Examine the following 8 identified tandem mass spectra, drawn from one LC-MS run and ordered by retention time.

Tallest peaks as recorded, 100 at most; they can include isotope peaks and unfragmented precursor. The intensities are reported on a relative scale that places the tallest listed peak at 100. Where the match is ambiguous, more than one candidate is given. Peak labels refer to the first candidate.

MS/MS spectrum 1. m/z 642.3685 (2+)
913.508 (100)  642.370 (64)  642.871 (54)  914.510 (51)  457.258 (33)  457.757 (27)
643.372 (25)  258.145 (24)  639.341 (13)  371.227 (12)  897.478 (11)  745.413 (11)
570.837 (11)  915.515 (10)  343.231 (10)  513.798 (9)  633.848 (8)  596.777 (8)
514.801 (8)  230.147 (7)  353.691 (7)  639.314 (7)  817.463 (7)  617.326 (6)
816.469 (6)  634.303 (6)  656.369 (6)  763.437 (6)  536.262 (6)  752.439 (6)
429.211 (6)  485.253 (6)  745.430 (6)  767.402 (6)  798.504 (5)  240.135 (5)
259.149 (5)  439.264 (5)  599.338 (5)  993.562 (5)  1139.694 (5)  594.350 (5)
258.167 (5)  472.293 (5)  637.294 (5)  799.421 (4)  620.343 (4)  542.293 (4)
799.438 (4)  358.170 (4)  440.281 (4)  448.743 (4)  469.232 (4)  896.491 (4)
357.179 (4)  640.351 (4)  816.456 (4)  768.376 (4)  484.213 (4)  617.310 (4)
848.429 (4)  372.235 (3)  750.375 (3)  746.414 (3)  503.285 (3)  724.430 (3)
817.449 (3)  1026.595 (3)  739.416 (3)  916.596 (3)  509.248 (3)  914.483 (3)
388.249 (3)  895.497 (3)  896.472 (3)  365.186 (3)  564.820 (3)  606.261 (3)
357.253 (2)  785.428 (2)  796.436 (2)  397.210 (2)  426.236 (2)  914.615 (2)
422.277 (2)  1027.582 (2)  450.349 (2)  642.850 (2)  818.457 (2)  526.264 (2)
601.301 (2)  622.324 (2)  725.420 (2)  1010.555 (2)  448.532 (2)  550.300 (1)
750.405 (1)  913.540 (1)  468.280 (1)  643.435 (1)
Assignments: 388.249 (y3); 503.285 (y4); 617.326 (y5); 745.413 (y6); 816.456 (y7); 913.508 (y8); 457.258 (y8^2); 1026.595 (y9); 513.798 (y9^2); 1139.694 (y10); 258.145 (b3); 371.227 (b4); 468.280 (b5); 896.491 (b9); 448.743 (b9^2); 799.438 (y7-NH3); 895.497 (y8-H2O); 240.135 (b3-H2O); 763.437 (b8-H2O); 230.147 (a3); 343.231 (a4); 633.848 (p-NH3^2); 642.370 (p^2); 357.179 (internal DIQ); 358.170 (internal KND); 429.211 (internal AKND); 526.264 (internal PAKND); 639.341 (internal PAKNDI); 259.149 (b3+i); 457.757 (y8^2+i); 642.871 (p^2+i); 643.372 (p^2+2i); 746.414 (y6+i); 914.510 (y8+i); 915.515 (y8+2i)
Call: GSLLPAKNDIQK (0.99)

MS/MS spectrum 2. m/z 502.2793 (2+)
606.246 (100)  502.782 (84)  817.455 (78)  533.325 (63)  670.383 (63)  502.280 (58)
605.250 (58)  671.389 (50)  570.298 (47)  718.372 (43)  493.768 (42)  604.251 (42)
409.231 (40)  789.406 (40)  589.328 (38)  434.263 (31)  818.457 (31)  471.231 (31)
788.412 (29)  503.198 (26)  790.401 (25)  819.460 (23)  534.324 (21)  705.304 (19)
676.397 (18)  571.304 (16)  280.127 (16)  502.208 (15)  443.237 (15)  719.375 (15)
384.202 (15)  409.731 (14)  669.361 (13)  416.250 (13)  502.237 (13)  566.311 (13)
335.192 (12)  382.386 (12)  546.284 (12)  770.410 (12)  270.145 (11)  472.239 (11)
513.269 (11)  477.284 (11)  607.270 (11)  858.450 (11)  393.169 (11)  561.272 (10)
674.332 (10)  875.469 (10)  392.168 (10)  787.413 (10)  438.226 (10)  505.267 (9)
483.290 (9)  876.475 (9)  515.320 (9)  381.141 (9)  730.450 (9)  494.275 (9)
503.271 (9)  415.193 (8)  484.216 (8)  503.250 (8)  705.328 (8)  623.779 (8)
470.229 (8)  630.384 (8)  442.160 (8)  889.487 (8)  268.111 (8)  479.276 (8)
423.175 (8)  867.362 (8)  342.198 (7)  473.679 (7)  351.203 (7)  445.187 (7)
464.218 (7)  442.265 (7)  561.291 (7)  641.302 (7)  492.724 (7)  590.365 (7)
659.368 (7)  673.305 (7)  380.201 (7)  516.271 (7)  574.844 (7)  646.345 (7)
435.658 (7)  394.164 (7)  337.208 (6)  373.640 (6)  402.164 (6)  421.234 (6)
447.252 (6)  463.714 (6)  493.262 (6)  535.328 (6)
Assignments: 335.192 (y3); 434.263 (y4); 533.325 (y5); 670.383 (y6); 817.455 (y7); 409.231 (y7^2); 471.231 (b4); 570.298 (b5); 669.361 (b6); 770.410 (b7); 416.250 (y4-H2O); 515.320 (y5-H2O); 443.237 (a4); 493.768 (p-NH3^2); 502.280 (p^2); 384.202 (internal VFH); 409.731 (y7^2+i); 472.239 (b4+i); 534.324 (y5+i); 535.328 (y5+2i); 571.304 (b5+i); 671.389 (y6+i); 818.457 (y7+i); 819.460 (y7+2i)
Call: SVFHVVTSK (0.99)

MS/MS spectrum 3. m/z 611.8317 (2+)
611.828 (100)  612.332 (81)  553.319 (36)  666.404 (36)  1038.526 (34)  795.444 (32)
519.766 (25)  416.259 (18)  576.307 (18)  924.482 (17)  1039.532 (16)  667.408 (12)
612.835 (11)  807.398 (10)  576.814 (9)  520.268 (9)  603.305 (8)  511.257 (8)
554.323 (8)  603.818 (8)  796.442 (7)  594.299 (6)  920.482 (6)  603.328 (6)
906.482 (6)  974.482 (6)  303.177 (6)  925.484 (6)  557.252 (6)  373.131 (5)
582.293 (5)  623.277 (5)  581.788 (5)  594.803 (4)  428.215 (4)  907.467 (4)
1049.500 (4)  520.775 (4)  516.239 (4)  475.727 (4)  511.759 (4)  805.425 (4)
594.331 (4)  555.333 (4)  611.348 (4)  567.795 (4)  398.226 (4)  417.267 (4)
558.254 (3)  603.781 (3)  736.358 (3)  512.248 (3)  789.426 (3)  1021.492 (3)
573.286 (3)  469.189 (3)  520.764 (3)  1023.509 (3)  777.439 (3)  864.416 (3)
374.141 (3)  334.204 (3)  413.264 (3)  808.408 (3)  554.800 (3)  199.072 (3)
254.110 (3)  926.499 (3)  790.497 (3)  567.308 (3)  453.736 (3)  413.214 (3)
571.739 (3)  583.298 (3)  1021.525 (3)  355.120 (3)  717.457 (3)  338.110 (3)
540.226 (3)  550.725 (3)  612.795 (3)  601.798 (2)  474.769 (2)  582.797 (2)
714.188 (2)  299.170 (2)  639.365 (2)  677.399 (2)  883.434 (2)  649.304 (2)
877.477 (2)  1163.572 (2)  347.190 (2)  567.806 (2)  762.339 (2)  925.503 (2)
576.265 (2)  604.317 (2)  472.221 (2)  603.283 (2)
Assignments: 303.177 (y2); 416.259 (y3); 553.319 (y4); 666.404 (y5); 795.444 (y6); 398.226 (y6^2); 924.482 (y7); 1038.526 (y8); 519.766 (y8^2); 576.307 (y9^2); 299.170 (b3); 428.215 (b4); 557.252 (b5); 807.398 (b7); 920.482 (b8); 777.439 (y6-H2O); 906.482 (y7-H2O); 907.467 (y7-NH3); 453.736 (y7-H2O^2); 1021.492 (y8-NH3); 511.257 (y8-NH3^2); 567.308 (y9-H2O^2); 567.795 (y9-NH3^2); 540.226 (b5-NH3); 603.305 (p-NH3^2); 611.828 (p^2); 373.131 (internal NEE); 511.759 (y8-NH3^2+i); 520.268 (y8^2+i); 554.323 (y4+i); 558.254 (b5+i); 567.806 (y9-H2O^2+i); 576.814 (y9^2+i); 612.332 (p^2+i); 612.835 (p^2+2i); 667.408 (y5+i); 796.442 (y6+i); 808.408 (b7+i); 925.484 (y7+i); 1039.532 (y8+i)
Call: ALNEELHLQR (0.90)

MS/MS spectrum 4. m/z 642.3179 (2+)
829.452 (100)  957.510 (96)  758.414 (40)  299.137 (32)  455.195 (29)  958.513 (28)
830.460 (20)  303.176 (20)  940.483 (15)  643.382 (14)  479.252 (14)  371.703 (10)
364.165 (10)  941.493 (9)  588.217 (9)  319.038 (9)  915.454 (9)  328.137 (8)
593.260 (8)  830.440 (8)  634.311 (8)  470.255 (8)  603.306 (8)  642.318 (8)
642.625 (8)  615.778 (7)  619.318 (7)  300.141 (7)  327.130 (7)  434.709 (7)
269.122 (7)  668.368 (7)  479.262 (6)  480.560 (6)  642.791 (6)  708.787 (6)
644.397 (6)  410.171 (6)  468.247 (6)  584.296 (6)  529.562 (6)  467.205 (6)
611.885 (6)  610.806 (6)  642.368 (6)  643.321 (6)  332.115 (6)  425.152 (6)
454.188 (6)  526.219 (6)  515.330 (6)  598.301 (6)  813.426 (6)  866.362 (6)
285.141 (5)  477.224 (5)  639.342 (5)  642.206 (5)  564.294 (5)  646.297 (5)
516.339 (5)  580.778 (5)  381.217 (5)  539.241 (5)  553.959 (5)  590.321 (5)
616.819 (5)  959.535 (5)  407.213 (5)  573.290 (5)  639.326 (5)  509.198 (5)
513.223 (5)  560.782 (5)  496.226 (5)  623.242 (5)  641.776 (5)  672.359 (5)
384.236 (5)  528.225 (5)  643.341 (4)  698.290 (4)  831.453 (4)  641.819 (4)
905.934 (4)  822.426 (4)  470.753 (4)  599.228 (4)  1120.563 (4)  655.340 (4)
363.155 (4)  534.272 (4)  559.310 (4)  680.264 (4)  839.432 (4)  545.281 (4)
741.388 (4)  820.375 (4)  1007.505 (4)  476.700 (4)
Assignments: 303.176 (y2); 515.330 (y4); 758.414 (y6); 829.452 (y7); 957.510 (y8); 479.262 (y8^2); 1120.563 (y9); 560.782 (y9^2); 327.130 (b2); 455.195 (b3); 526.219 (b4); 384.236 (y3-H2O); 741.388 (y6-NH3); 940.483 (y8-NH3); 470.255 (y8-H2O^2); 509.198 (b4-NH3); 623.242 (b5-H2O); 299.137 (a2); 642.318 (p^2); 300.141 (a2+i); 470.753 (y8-H2O^2+i); 830.460 (y7+i); 941.493 (y8-NH3+i); 958.513 (y8+i)
Call: YYQADQLVQR (0.99)

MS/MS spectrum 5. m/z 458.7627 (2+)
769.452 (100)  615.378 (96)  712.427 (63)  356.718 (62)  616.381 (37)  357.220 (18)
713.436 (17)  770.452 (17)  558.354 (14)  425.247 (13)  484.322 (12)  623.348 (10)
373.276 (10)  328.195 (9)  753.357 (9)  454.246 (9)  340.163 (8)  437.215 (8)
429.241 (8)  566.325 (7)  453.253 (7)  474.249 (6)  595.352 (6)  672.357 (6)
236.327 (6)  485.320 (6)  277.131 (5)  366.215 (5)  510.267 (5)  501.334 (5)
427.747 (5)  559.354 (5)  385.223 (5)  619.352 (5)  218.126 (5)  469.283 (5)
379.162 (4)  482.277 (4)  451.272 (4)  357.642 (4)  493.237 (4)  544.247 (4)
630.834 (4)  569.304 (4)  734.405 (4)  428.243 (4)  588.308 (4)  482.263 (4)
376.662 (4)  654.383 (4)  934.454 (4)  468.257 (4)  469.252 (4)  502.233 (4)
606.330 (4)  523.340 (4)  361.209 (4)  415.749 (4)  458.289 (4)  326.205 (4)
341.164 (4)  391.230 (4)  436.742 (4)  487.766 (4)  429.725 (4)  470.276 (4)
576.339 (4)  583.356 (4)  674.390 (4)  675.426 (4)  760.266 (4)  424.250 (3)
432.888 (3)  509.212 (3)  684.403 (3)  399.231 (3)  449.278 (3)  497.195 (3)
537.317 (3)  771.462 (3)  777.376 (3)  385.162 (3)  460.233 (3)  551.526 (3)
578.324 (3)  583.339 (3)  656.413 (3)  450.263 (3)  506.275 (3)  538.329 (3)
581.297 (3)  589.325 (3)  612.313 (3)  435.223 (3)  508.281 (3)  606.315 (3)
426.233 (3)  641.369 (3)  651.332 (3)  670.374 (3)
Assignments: 373.276 (y3); 501.334 (y4); 558.354 (y5); 615.378 (y6); 712.427 (y7); 356.718 (y7^2); 769.452 (y8); 385.223 (y8^2); 544.247 (b6); 566.325 (internal PGGQLI); 357.220 (y7^2+i); 559.354 (y5+i); 616.381 (y6+i); 713.436 (y7+i); 770.452 (y8+i); 771.462 (y8+2i)
Call: FGPGGQLIK (0.99)

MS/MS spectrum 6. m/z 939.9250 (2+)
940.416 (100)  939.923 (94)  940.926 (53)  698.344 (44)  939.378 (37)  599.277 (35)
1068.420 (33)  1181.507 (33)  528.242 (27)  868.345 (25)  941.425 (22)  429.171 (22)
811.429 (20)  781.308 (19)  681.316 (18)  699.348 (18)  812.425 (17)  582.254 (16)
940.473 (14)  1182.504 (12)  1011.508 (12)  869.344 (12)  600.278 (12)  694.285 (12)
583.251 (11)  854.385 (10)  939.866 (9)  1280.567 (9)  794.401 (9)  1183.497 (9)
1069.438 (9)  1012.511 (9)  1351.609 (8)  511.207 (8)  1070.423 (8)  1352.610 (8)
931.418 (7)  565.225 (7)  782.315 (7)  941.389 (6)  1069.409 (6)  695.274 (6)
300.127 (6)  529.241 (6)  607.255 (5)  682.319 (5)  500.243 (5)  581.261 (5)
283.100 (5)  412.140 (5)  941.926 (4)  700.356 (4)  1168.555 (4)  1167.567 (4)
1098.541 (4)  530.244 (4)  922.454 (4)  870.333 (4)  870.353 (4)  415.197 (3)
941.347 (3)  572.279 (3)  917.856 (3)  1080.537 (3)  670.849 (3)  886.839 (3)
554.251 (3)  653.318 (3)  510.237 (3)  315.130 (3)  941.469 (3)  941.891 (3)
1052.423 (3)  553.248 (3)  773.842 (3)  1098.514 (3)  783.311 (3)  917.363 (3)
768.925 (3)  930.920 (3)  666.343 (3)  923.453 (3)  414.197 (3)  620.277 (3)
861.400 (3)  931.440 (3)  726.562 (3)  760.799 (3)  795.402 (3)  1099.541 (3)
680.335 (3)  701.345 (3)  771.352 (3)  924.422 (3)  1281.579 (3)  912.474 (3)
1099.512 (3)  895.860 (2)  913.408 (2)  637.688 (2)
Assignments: 607.255 (y5); 694.285 (y6); 781.308 (y7); 868.345 (y8); 1068.420 (y10); 1181.507 (y11); 1280.567 (y12); 1351.609 (y13); 854.385 (y16^2); 300.127 (b3); 429.171 (b4); 528.242 (b5); 599.277 (b6); 698.344 (b7); 811.429 (b8); 1011.508 (b10); 1098.541 (b11); 283.100 (b3-NH3); 412.140 (b4-NH3); 510.237 (b5-H2O); 511.207 (b5-NH3); 581.261 (b6-H2O); 582.254 (b6-NH3); 680.335 (b7-H2O); 681.316 (b7-NH3); 794.401 (b8-NH3); 922.454 (b9-H2O); 1080.537 (b11-H2O); 1167.567 (b12-H2O); 1168.555 (b12-NH3); 500.243 (a5); 930.920 (p-H2O^2); 931.418 (p-NH3^2); 939.923 (p^2); 315.130 (internal GQE); 414.197 (internal GQEV); 529.241 (b5+i); 530.244 (b5+2i); 600.278 (b6+i); 682.319 (b7-NH3+i); 699.348 (b7+i); 700.356 (b7+2i); 782.315 (y7+i); 783.311 (y7+2i); 795.402 (b8-NH3+i); 812.425 (b8+i); 869.344 (y8+i); 870.353 (y8+2i); 923.453 (b9-H2O+i); 1012.511 (b10+i); 1099.541 (b11+i); 1182.504 (y11+i); 1281.579 (y12+i); 1352.610 (y13+i)
Call: NGQEVAVLEASSSEDMGR (0.99)

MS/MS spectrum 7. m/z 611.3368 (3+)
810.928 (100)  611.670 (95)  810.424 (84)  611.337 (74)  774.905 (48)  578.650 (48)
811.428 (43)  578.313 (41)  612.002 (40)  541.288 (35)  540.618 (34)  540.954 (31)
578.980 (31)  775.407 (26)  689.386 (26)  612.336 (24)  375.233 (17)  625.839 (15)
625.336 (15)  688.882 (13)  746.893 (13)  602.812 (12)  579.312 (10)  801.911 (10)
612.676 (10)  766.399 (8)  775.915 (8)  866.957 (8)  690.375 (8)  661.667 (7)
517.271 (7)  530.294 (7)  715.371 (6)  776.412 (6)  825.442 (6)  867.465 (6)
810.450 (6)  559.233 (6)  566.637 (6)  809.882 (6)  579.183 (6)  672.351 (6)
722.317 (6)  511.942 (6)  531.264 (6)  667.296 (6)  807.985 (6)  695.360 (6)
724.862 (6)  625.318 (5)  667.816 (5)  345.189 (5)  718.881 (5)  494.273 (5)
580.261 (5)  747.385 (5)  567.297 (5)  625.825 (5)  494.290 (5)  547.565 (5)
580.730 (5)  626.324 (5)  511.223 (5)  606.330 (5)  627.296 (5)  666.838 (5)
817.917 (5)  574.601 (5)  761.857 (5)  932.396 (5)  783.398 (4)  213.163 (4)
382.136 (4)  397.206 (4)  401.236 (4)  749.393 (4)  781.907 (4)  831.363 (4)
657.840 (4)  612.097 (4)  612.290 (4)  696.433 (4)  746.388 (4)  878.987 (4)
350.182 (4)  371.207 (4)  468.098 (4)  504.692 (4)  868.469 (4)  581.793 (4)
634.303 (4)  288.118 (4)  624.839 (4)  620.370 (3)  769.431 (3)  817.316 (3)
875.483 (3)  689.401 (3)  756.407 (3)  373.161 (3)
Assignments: 494.290 (y8^2); 624.839 (y10^2); 688.882 (y11^2); 746.388 (y12^2); 774.905 (y13^2); 810.424 (y14^2); 540.618 (y14^3); 866.957 (y15^2); 578.313 (y15^3); 213.163 (b2); 530.294 (b10^2); 756.407 (y6-NH3); 766.399 (y13-NH3^2); 801.911 (y14-NH3^2); 611.337 (p^3); 540.954 (y14^3+i); 541.288 (y14^3+2i); 578.650 (y15^3+i); 578.980 (y15^3+2i); 579.312 (y15^3+3i); 611.670 (p^3+i); 612.002 (p^3+2i); 612.336 (p^3+3i); 775.407 (y13^2+i); 775.915 (y13^2+2i); 776.412 (y13^2+3i); 810.928 (y14^2+i); 811.428 (y14^2+2i); 867.465 (y15^2+i)
Call: VLAGDKNFITAEELRR (0.99)

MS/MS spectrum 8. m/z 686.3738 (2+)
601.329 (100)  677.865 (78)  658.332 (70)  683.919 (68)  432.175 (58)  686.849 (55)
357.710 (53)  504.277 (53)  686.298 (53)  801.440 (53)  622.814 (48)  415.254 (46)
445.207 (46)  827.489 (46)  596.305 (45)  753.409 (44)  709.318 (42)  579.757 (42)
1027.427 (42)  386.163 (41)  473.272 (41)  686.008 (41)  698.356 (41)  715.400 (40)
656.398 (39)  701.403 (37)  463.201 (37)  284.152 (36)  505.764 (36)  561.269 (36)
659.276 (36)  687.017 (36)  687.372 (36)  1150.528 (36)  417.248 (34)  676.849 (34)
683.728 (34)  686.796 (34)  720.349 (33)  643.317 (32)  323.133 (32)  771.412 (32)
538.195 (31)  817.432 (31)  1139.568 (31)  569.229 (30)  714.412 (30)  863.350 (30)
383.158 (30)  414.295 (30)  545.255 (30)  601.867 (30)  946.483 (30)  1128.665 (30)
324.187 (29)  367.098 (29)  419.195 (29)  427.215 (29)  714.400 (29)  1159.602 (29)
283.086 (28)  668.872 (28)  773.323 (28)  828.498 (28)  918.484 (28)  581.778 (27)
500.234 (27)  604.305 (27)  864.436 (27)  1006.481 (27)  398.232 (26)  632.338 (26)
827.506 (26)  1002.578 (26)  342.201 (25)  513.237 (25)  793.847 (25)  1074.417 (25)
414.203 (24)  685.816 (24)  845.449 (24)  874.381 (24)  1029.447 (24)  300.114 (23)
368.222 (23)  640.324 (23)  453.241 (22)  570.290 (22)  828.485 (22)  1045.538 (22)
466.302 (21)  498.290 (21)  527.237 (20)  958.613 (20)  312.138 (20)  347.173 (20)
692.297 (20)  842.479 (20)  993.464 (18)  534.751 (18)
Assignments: 417.248 (y3); 504.277 (y4); 601.329 (y5); 714.412 (y6); 357.710 (y6^2); 827.506 (y7); 1128.665 (y10); 432.175 (b5); 545.255 (b6); 658.332 (b7); 771.412 (b8); 527.237 (b6-H2O); 640.324 (b7-H2O); 753.409 (b8-H2O); 677.865 (p-NH3^2); 415.254 (internal TSLI); 427.215 (internal PSLE)
Call: GGETSLIIPSLER (0.99)

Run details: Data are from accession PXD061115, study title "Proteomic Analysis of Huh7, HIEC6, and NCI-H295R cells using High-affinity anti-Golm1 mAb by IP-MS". Biological source: Homo sapiens. The sample: strain: HIEC-6; treatment: control IgG pull-down; extract: immunoprecipitation. Protein digestion was performed with trypsin. Acquired on Bruker Daltonics timsTOF series.